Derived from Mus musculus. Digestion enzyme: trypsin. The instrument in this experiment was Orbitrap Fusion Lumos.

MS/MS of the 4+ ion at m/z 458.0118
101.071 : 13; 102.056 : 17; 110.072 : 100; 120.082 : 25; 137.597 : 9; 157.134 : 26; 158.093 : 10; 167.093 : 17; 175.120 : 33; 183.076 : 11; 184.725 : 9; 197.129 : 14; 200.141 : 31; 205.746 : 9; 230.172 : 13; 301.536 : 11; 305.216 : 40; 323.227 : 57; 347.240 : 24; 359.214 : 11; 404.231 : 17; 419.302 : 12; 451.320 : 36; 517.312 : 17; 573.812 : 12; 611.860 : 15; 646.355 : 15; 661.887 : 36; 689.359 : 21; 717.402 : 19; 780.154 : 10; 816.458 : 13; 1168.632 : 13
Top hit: (+304.21)-LAQGHTTVAELTQR
Estimated probability: 0.90
Calculated monoisotopic mass: 1828.0128 Da
Intensity explained: 41%
Bonds covered: 6 of 13
Protein match: Plectin (Plec, Q9QXS1)
Protein positions: 2816-2829
Taxon: Mus musculus
Order taken from the database: L1-T7, T12-Q13
Peak identities: imm(Q) = 101.07; imm(E) = 102.06; imm(H) = 110.07; y1-NH3 = 158.09; y1 = 175.12; intact tag = 305.22; y3 = 404.23; y4 = 517.31; y5 = 646.36; y6 = 717.40; y7 = 816.46